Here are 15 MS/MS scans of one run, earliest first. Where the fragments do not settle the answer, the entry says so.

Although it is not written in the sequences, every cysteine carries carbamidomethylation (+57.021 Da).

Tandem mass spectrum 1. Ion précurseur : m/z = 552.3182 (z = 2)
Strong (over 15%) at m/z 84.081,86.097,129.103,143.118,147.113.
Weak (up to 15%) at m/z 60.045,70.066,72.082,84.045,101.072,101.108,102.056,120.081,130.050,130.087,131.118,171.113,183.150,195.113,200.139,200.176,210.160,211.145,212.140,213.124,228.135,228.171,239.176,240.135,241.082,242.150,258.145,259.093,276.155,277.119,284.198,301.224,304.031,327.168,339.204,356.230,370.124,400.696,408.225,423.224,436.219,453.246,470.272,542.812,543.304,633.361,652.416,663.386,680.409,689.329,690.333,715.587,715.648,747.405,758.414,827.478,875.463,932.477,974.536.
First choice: KVQNPLFEK selected as M+1, probability 0.99
Mods: none
Annotation: immonium P at 70.07, immonium V at 72.08, immonium E-H2O at 84.05, immonium K-NH3 at 84.08, immonium L/I at 86.10, immonium Q at 101.07, a1 at 101.11, immonium E at 102.06, immonium F at 120.08, y1-H2O at 129.10, y1-NH3 at 130.09, y1 at 147.11, a2 at 200.18, b2-H2O at 210.16, b2-NH3 at 211.15, b2 at 228.17, y2-H2O at 258.15, y2 at 276.16, b3-NH3 at 339.20, b3 at 356.23, y3 at 423.22, b4-NH3 at 453.25, b4 at 470.27, prec-H2O++ at 542.81, prec-NH3++ at 543.30, y5 at 633.36, a6 at 652.42, b6-NH3 at 663.39, b6 at 680.41, y6 at 747.41, b7 at 827.48, y7 at 875.46, y8 at 974.54

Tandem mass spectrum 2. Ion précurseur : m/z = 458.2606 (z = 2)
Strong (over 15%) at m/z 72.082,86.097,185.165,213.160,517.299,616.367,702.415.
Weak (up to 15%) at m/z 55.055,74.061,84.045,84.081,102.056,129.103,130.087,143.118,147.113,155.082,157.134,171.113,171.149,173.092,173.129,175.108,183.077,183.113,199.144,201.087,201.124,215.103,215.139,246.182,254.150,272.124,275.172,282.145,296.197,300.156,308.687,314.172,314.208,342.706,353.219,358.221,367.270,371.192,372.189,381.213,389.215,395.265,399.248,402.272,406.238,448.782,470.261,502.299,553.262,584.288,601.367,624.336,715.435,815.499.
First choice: EAVVN[Deamidated]GVVK, probability 0.99
Mods: deamidation on N5
Annotation: immonium V at 72.08, immonium E-H2O at 84.05, immonium K-NH3 at 84.08, a1 at 102.06, y1-H2O at 129.10, y1-NH3 at 130.09, int(AV-CO) at 143.12, y1 at 147.11, int(AV) at 171.11, int(VV-CO) at 171.15, a2 at 173.09, b2-H2O at 183.08, int(VV) at 199.14, b2 at 201.09, int(VN[Deamidated]) at 215.10, y2 at 246.18, int(VN[Deamidated]G) at 272.12, b3-H2O at 282.15, b3 at 300.16, y6++ at 308.69, int(VVN[Deamidated]) at 314.17, y7++ at 358.22, int(VVN[Deamidated]G) at 371.19, b4-H2O at 381.21, y4 at 402.27, y5 at 517.30, b6-H2O at 553.26, y6 at 616.37, y7 at 715.44

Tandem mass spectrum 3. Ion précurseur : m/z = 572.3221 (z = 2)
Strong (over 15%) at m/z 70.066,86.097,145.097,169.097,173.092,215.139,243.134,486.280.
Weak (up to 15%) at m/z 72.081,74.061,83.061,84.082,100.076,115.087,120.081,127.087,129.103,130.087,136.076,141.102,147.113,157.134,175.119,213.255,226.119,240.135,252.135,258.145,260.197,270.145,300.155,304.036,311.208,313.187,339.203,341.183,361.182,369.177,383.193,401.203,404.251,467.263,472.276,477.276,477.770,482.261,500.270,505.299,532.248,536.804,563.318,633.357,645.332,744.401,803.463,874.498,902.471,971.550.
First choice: ATPAGLQTGSIK, probability 0.99
Mods: none
Termini: one end was not made by the enzyme
Annotation: immonium P at 70.07, immonium T at 74.06, immonium K-NH3 at 84.08, immonium L/I at 86.10, y1-H2O at 129.10, y1-NH3 at 130.09, int(PA-CO) at 141.10, a2 at 145.10, y1 at 147.11, int(PA) at 169.10, b2 at 173.09, int(PAG) at 226.12, int(GSI-H2O) at 240.14, b3-H2O at 252.14, int(GSI) at 258.15, y2 at 260.20, b3 at 270.15, a4 at 313.19, int(PAGL) at 339.20, b4 at 341.18, y4 at 404.25, int(PAGLQ) at 467.26, y10-H2O++ at 477.28, y10-NH3++ at 477.77, y10++ at 486.28, y5 at 505.30, y11++ at 536.80, prec-H2O++ at 563.32, y6 at 633.36, y8 at 803.46, y9 at 874.50, y10 at 971.55

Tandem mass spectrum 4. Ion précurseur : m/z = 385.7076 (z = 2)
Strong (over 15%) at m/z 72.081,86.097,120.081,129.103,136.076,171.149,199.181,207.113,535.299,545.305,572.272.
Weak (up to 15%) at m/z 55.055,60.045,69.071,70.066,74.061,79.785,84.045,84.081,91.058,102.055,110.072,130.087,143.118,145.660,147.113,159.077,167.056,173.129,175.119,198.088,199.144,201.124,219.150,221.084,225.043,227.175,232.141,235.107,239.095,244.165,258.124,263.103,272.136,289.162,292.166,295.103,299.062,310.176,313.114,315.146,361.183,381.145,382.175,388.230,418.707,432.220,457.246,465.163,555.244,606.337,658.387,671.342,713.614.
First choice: YAFVGGR selected as M+1, probability 0.85
Mods: none
Annotation: immonium V at 72.08, immonium F at 120.08, immonium Y at 136.08, y1 at 175.12, a2 at 207.11, y2 at 232.14, b2 at 235.11, y3-NH3 at 272.14, y3 at 289.16, b3 at 382.18, y4 at 388.23, y5 at 535.30, y6 at 606.34

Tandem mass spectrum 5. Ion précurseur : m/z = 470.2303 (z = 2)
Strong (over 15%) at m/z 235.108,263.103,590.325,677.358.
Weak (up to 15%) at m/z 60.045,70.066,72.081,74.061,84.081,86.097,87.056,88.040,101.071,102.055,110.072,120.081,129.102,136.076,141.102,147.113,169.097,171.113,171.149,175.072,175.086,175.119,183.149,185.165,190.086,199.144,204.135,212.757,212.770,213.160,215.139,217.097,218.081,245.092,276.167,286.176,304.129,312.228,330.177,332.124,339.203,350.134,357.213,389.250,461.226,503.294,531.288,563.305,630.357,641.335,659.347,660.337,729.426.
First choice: DFSSNITR, probability 0.99
Mods: none
Termini: one end was not made by the enzyme
Annotation: immonium S at 60.05, immonium T at 74.06, immonium L/I at 86.10, immonium N at 87.06, a1 at 88.04, immonium F at 120.08, int(SS) at 175.07, y1 at 175.12, int(IT) at 215.14, a2 at 235.11, b2-H2O at 245.09, b2 at 263.10, y2 at 276.17, y6-H2O++ at 330.18, b3-H2O at 332.12, b3 at 350.13, y3 at 389.25, prec-H2O++ at 461.23, y4 at 503.29, y5 at 590.33, y6-H2O at 659.35, y6-NH3 at 660.34, y6 at 677.36

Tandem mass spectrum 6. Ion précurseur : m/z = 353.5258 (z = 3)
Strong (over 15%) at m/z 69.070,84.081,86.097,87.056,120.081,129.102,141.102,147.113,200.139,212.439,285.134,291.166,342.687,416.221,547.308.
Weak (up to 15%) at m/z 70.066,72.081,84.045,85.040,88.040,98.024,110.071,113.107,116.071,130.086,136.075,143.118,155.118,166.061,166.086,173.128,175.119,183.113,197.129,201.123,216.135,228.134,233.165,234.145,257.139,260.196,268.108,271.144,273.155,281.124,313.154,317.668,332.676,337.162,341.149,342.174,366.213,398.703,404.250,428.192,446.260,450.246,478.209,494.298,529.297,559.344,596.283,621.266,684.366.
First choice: NIFHE[Methyl]IGSK, probability 0.90
Mods: methylation on E5
Annotation: immonium K-NH3 at 84.08, immonium L/I at 86.10, a1 at 87.06, immonium H at 110.07, immonium F at 120.08, y1-H2O at 129.10, y1-NH3 at 130.09, y1 at 147.11, a2 at 200.14, y2-H2O at 216.14, b2 at 228.13, y2 at 234.15, int(FH-CO) at 257.14, y3-H2O at 273.16, int(HE[Methyl]) at 281.12, int(FH) at 285.13, y3 at 291.17, y6++ at 342.69, y4 at 404.25, y7++ at 416.22, int(FHE[Methyl]) at 428.19, y5-H2O at 529.30, y5 at 547.31, y6 at 684.37

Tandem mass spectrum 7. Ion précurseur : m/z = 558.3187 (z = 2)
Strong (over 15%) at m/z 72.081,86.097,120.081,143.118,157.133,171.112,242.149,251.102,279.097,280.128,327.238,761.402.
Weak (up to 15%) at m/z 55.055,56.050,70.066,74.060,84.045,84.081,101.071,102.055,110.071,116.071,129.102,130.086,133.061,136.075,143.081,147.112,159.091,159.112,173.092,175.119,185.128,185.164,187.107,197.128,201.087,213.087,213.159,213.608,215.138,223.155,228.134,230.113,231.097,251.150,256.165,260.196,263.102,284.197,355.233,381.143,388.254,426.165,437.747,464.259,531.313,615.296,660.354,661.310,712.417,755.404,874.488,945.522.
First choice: VAAITEE[Methyl]QLK, probability 0.85
Mods: methylation on E7
Annotation: immonium V at 72.08, immonium T at 74.06, immonium E-H2O at 84.05, immonium K-NH3 at 84.08, immonium L/I at 86.10, immonium Q at 101.07, immonium E at 102.06, y1-H2O at 129.10, y1-NH3 at 130.09, int(AA) at 143.08, a2 at 143.12, y1 at 147.11, int(AI-CO) at 157.13, b2 at 171.11, int(AI) at 185.13, int(IT-H2O) at 197.13, int(TE-H2O) at 213.09, int(IT) at 215.14, int(TE) at 231.10, b3 at 242.15, int(AAI) at 256.17, y2 at 260.20, a4 at 327.24, b4 at 355.23, y3 at 388.25, y7++ at 437.75, y8-H2O++ at 464.26, y4 at 531.31, y5 at 660.35, y6 at 761.40, y7 at 874.49, y8 at 945.52

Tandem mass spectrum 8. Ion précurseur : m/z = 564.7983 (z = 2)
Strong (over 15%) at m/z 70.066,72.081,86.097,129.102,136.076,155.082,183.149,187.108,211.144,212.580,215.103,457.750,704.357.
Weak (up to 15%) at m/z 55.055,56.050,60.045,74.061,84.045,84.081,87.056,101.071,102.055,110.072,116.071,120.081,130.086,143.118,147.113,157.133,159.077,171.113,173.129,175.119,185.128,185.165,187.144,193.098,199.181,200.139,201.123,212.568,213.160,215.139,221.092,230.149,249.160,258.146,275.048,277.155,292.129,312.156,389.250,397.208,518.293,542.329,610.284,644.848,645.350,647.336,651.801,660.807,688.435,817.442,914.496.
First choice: AE[Methyl]PLGEELTR, probability 0.90
Mods: methylation on E2
Annotation: immonium P at 70.07, immonium T at 74.06, immonium E-H2O at 84.05, immonium L/I at 86.10, immonium E at 102.06, int(LG-CO) at 143.12, int(LG) at 171.11, y1 at 175.12, int(PL-CO) at 183.15, a2 at 187.11, int(LT-CO) at 187.14, int(PL) at 211.14, b2 at 215.10, int(LT) at 215.14, b3 at 312.16, y3 at 389.25, int(PLGE) at 397.21, y8++ at 457.75, y4 at 518.29, y5 at 647.34, y6 at 704.36, y7 at 817.44, y8 at 914.50

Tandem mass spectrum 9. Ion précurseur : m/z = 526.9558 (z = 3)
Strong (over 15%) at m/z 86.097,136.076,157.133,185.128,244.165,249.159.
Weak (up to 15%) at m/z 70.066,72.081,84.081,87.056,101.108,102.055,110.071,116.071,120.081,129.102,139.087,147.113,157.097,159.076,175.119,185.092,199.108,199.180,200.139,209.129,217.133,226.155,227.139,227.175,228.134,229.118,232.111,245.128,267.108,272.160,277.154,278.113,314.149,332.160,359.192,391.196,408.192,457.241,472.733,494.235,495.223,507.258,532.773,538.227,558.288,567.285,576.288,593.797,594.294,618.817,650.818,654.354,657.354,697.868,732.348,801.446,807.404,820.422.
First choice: LASPFYVTNVKDPK, probability 0.75
Annotation: immonium P at 70.07, immonium V at 72.08, immonium K-NH3 at 84.08, immonium L/I at 86.10, immonium N at 87.06, immonium K at 101.11, immonium F at 120.08, y1-H2O at 129.10, immonium Y at 136.08, y1 at 147.11, int(SP-CO) at 157.10, a2 at 157.13, int(AS) at 159.08, int(SP) at 185.09, b2 at 185.13, int(PF-CO) at 217.13, y2-H2O at 226.16, y2-NH3 at 227.14, y2 at 244.17, int(PF) at 245.13, b3 at 272.16, int(SPF-H2O) at 314.15, int(SPF) at 332.16, y3 at 359.19, int(PFY) at 408.19, int(NVKD) at 457.24, int(SPFY) at 495.22, int(PFYV) at 507.26, y11++ at 654.35, y12++ at 697.87, y7 at 801.45

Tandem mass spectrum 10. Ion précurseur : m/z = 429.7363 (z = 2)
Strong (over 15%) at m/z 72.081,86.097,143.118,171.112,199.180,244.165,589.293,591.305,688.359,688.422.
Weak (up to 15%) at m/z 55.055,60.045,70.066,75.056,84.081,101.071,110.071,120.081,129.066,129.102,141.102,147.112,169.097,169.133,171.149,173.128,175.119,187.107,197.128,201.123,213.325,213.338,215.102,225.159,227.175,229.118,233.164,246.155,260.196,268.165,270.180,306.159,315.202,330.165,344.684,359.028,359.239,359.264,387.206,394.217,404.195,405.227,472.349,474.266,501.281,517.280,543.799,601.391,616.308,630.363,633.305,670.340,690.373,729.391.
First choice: GALDWAPK selected as M+1, probability 0.85 / GLVDDLAR, probability 0.05
Mods: none
Annotation (best match): immonium P at 70.07, immonium K-NH3 at 84.08, immonium L/I at 86.10, a2 at 101.07, b2 at 129.07, y1-H2O at 129.10, y1 at 147.11, y2 at 244.17, y3 at 315.20, y4 at 501.28, y5 at 616.31, y6 at 729.39

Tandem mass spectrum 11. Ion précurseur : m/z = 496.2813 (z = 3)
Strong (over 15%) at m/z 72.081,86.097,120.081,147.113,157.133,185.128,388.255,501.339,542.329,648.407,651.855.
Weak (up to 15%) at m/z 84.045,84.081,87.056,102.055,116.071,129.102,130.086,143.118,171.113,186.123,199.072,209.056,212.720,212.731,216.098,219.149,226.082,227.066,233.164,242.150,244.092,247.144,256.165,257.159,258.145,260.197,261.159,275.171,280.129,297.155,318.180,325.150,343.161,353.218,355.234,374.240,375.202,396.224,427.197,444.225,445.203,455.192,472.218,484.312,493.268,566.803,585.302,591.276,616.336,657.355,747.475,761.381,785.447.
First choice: AIAVFGE[Methyl]KDPANIK, probability 0.85
Mods: methylation on E7
Annotation: immonium V at 72.08, immonium K-NH3 at 84.08, immonium L/I at 86.10, immonium N at 87.06, immonium F at 120.08, y1-H2O at 129.10, y1-NH3 at 130.09, int(AV-CO) at 143.12, y1 at 147.11, a2 at 157.13, int(AV) at 171.11, b2 at 185.13, int(VF-CO) at 219.15, int(VF) at 247.14, b3 at 256.17, y2 at 260.20, int(AVF) at 318.18, b4 at 355.23, y3 at 374.24, int(AVFG) at 375.20, int(PANI) at 396.22, y9++ at 493.27, y5 at 542.33, y10++ at 566.80, y11++ at 616.34, y12++ at 651.86, y6 at 657.36, y7 at 785.45

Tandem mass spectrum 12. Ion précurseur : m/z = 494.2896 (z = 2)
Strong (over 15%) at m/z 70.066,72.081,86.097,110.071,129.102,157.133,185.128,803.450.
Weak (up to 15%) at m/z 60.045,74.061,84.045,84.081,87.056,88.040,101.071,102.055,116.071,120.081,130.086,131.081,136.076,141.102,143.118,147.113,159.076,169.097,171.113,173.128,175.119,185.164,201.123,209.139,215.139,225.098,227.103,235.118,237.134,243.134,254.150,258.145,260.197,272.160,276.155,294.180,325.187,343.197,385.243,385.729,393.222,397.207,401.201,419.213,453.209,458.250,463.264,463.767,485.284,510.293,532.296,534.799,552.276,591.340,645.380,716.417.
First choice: ALSALLE[Methyl]EK, probability 0.90
Mods: methylation on E7
Annotation: immonium S at 60.05, immonium E-H2O at 84.05, immonium K-NH3 at 84.08, immonium L/I at 86.10, immonium E at 102.06, y1-H2O at 129.10, y1-NH3 at 130.09, int(SA-CO) at 131.08, y1 at 147.11, a2 at 157.13, int(SA) at 159.08, int(LS-CO) at 173.13, b2 at 185.13, int(LS) at 201.12, b3-H2O at 254.15, y2-H2O at 258.15, b3 at 272.16, y2 at 276.16, b4-H2O at 325.19, b4 at 343.20, int(LSAL) at 385.24, y7-H2O++ at 393.22, y3-H2O at 401.20, y3 at 419.21, prec-H2O++ at 485.28, y4 at 532.30, y5 at 645.38, y6 at 716.42, y7 at 803.45

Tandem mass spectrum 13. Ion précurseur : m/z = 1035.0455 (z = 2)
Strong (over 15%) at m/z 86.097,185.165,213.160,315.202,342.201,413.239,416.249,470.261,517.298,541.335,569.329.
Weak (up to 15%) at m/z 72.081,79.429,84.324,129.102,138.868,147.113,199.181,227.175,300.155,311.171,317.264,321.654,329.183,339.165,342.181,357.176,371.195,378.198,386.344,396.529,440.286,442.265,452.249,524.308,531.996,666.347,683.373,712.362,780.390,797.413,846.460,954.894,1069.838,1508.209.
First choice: LVEAGVNNPSEITDITTPAK, probability 0.99
Mods: none
Termini: one end was not made by the enzyme
Annotation: immonium V at 72.08, immonium L/I at 86.10, y1-H2O at 129.10, y1 at 147.11, a2 at 185.17, b2 at 213.16, int(VEA) at 300.16, y3 at 315.20, b3 at 342.20, int(VEAG) at 357.18, int(TTPA) at 371.20, b4 at 413.24, y4 at 416.25, a5 at 442.27, b5-H2O at 452.25, b5 at 470.26, y5 at 517.30, a6 at 541.34, b6 at 569.33, b7-NH3 at 666.35, b7 at 683.37, b8-NH3 at 780.39, b8 at 797.41, y8 at 846.46

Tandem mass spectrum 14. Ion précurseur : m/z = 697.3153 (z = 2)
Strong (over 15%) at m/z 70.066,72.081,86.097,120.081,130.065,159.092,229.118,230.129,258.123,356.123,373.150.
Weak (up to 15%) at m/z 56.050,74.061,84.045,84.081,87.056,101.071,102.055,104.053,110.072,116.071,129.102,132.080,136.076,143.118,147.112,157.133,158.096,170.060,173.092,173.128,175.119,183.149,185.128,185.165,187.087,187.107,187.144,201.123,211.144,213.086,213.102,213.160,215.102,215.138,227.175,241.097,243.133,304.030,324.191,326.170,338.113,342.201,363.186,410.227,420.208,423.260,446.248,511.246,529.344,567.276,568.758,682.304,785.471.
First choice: WADPLEDFGSEK, probability 0.99
Mods: none
Termini: one end was not made by the enzyme
Annotation: immonium P at 70.07, immonium E-H2O at 84.05, immonium K-NH3 at 84.08, immonium L/I at 86.10, immonium E at 102.06, immonium F at 120.08, y1-H2O at 129.10, y1 at 147.11, immonium W at 159.09, int(PL-CO) at 183.15, int(PL) at 211.14, int(DP) at 213.09, int(LE-CO) at 215.14, a2 at 230.13, int(LE) at 243.13, b2 at 258.12, int(DPL) at 326.17, y3 at 363.19, b3 at 373.15, y4 at 420.21, y9++ at 511.25, y5 at 567.28, y10++ at 568.76, y6 at 682.30

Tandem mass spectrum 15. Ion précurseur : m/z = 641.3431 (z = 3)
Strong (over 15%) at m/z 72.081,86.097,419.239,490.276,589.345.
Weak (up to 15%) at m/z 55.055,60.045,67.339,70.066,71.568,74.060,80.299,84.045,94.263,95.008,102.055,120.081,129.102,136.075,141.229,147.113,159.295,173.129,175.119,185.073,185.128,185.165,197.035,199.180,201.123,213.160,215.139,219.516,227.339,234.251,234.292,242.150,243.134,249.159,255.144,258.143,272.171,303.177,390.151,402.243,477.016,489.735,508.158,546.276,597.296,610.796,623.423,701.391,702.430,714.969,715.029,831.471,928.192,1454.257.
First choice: NHN[Deamidated]GPLSSGLLELVAFPR, probability 0.65 / N[Deamidated]HNGPLSSGLLELVAFPR, probability 0.20
Annotation (best match): immonium S at 60.05, immonium P at 70.07, immonium V at 72.08, immonium E-H2O at 84.05, immonium L/I at 86.10, immonium E at 102.06, immonium F at 120.08, int(LS-CO) at 173.13, y1 at 175.12, int(LV-CO) at 185.17, int(LS) at 201.12, int(LV) at 213.16, int(LE-CO) at 215.14, int(LE) at 243.13, y2-NH3 at 255.14, int(SGL) at 258.14, y2 at 272.17, y3 at 419.24, b10++ at 489.74, y4 at 490.28, b11++ at 546.28, y5 at 589.35, b12++ at 610.80, y6 at 702.43, y7 at 831.47

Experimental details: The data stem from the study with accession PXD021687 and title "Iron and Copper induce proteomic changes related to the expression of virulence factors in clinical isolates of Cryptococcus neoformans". The sample analysed here came from Cryptococcus neoformans VNI. Cells were broken by bead beating in lysis buffer and the cytoplasmic extract was cleaned on a concentrator gel. Proteins were reduced, alkylated and digested in-gel with trypsin. Label-free nanoLC-MS/MS was run on an EASY-nLC1000 with a Q Exactive HF. Experimental condition: strain: clinical isolate 2807 (VNI); material: cytoplasmic protein extract of yeast cells; medium: minimal medium. Peptides were produced with trypsin as the protease. Mass spectrometer used: Q Exactive HF.